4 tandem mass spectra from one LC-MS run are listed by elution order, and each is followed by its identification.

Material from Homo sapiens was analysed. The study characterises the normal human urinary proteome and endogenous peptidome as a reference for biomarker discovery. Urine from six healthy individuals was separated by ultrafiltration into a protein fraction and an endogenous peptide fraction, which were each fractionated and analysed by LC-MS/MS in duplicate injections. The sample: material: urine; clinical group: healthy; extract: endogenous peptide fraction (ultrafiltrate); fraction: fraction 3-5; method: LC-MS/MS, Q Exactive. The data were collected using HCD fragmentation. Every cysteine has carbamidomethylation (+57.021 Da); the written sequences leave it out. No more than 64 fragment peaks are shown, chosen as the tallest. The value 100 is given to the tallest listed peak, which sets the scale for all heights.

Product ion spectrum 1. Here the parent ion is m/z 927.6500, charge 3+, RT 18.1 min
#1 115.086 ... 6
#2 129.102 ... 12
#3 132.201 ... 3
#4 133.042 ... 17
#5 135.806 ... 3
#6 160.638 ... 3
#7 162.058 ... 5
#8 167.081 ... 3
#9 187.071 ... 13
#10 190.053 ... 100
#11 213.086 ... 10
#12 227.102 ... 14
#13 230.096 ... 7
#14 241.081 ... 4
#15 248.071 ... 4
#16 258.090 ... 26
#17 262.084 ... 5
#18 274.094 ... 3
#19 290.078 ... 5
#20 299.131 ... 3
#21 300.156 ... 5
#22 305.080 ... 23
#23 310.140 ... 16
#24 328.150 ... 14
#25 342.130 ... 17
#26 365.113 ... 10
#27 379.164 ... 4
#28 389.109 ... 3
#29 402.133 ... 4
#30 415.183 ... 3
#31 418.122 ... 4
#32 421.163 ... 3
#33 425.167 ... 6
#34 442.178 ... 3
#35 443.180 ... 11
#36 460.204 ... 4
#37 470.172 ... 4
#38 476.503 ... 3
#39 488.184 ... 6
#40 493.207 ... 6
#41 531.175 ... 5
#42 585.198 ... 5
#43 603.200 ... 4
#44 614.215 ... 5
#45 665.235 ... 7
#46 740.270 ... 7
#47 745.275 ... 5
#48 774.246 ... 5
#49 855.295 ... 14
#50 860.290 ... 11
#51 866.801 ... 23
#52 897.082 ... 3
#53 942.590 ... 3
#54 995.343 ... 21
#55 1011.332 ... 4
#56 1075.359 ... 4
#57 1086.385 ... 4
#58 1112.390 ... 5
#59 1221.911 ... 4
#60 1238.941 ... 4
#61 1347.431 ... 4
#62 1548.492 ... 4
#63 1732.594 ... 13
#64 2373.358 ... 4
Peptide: [Acetyl]-M[Oxidation]DPETCPCPSGGSCTCADSCKCEG
ID confidence: 0.99
Labelled peaks: 133.042 is Imm-C(cam); 162.058 is a1; 187.071 is y2-H2O; 190.053 is b1; 213.086 is internal-DP; 227.102 is internal-PE; 230.096 is internal-CP-CO; 241.081 is b2-CH4SO; 248.071 is internal-SC; 258.090 is internal-CP; 262.084 is internal-TC; 290.078 is internal-CE; 305.080 is b2; 310.140 is internal-PET-H2O; 328.150 is internal-PET; 342.130 is internal-DPE; 365.113 is y3; 402.133 is b3; 418.122 is internal-CPC; 442.178 is internal-PCPS; 488.184 is internal-PETC; 493.207 is y4; 531.175 is b4; 585.198 is y10-H2O(2+); 614.215 is b5-H2O; 740.270 is y6; 774.246 is b6-H2O; 855.295 is y7; 866.801 is y16(2+); 995.343 is y18(2+); 1075.359 is y19(2+); 1238.941 is y22(2+); 1347.431 is y11; 1732.594 is y16

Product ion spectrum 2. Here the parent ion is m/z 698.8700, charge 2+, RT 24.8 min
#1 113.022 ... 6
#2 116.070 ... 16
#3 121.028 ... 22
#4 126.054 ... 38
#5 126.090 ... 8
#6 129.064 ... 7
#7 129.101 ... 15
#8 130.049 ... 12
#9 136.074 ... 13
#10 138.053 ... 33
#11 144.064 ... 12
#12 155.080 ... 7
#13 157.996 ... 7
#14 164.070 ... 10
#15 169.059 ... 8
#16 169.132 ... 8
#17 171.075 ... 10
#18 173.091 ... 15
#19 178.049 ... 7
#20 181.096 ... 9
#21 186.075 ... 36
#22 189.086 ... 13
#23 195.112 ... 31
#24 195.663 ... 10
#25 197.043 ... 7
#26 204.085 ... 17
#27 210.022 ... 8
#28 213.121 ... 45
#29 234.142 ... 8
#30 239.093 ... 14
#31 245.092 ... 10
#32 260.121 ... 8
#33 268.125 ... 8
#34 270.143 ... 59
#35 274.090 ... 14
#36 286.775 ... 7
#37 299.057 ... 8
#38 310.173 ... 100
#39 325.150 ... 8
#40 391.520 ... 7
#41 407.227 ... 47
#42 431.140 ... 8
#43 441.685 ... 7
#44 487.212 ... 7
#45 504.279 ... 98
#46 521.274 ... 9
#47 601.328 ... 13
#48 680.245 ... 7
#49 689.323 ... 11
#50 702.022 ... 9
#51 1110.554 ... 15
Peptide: [Acetyl]-QERSRPPPPPPP
ID confidence: 0.95
Labelled peaks: 116.070 is y1; 171.075 is b1; 195.112 is y2-H2O; 213.121 is y2; 310.173 is y3; 407.227 is y4; 504.279 is y5; 601.328 is y6

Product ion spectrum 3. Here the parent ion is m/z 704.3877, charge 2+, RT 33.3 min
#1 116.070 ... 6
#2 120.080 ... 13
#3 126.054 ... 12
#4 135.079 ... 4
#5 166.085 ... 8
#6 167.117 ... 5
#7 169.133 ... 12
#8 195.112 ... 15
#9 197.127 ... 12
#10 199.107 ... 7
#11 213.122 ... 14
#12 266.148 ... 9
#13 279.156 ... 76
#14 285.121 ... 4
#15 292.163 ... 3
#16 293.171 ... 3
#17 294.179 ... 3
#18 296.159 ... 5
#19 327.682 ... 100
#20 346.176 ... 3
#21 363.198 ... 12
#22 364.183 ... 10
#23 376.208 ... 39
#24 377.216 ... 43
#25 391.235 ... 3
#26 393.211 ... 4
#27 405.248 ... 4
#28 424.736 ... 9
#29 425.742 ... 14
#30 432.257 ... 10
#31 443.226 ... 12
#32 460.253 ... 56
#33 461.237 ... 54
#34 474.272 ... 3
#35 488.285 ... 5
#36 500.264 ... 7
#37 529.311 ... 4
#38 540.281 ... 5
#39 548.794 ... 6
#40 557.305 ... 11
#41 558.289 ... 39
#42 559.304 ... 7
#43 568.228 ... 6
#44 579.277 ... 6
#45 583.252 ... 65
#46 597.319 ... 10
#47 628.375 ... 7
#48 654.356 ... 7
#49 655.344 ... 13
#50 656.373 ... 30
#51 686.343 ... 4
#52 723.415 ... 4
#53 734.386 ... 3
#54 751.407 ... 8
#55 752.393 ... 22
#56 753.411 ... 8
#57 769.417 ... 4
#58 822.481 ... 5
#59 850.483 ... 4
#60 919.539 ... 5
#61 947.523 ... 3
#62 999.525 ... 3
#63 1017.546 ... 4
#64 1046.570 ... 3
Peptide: PVPPPPAPPPPPTF
ID confidence: 0.99
Labelled peaks: 120.080 is Imm-F; 166.085 is y1; 169.133 is a2; 197.127 is b2; 266.148 is internal-PPA; 292.163 is internal-PPP; 294.179 is b3; 296.159 is internal-PPT; 346.176 is y3-H2O; 363.198 is internal-PPPA; 364.183 is y3; 391.235 is b4; 393.211 is internal-PPPT; 443.226 is y4-H2O; 460.253 is internal-PPPPA; 461.237 is y4; 488.285 is b5; 540.281 is y5-H2O; 557.305 is internal-PPPPAP; 558.289 is y5; 628.375 is a7; 655.344 is y6; 656.373 is b7; 734.386 is y7-H2O; 752.393 is y7; 822.481 is a9; 850.483 is b9; 919.539 is a10; 947.523 is b10; 999.525 is y10-H2O; 1017.546 is y10

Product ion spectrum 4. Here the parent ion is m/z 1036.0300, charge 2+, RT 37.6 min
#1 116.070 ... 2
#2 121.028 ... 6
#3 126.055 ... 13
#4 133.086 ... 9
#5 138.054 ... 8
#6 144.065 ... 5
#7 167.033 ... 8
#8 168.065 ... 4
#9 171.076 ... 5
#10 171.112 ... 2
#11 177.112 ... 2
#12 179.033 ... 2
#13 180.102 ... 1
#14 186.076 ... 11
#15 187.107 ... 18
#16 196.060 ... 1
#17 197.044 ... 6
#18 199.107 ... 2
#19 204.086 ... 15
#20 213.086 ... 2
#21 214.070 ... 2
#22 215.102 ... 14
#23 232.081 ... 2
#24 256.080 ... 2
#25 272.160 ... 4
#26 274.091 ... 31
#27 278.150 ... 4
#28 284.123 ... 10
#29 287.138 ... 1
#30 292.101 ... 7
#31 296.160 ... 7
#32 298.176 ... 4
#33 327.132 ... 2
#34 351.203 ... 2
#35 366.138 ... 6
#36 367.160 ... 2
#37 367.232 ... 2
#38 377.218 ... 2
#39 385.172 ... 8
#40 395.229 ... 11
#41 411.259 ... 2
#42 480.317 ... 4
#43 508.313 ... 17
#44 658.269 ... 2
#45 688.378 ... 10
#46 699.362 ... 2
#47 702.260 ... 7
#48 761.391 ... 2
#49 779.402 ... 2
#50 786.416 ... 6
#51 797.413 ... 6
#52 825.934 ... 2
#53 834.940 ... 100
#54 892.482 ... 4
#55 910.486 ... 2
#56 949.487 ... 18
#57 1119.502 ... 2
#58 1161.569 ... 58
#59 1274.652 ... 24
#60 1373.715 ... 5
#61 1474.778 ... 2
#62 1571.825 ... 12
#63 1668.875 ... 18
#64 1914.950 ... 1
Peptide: DVSTPPTVLPDNFPRYPVG
ID confidence: 0.99
Labelled peaks: 171.112 is internal-TP-CO; 187.107 is a2; 199.107 is internal-TP; 213.086 is internal-PD; 215.102 is b2; 272.160 is y3; 278.150 is internal-TPP-H2O; 284.123 is b3-H2O; 296.160 is internal-TPP; 298.176 is internal-PTV; 327.132 is internal-PDN; 385.172 is b4-H2O; 395.229 is internal-PPTV; 411.259 is internal-PTVL; 508.313 is internal-PPTVL; 688.378 is y6; 779.402 is b8-H2O; 786.416 is y14(2+); 797.413 is b8; 825.934 is y15-H2O(2+); 834.940 is y15(2+); 892.482 is b9-H2O; 910.486 is b9; 949.487 is y8; 1161.569 is y10; 1274.652 is y11; 1373.715 is y12; 1474.778 is y13; 1571.825 is y14; 1668.875 is y15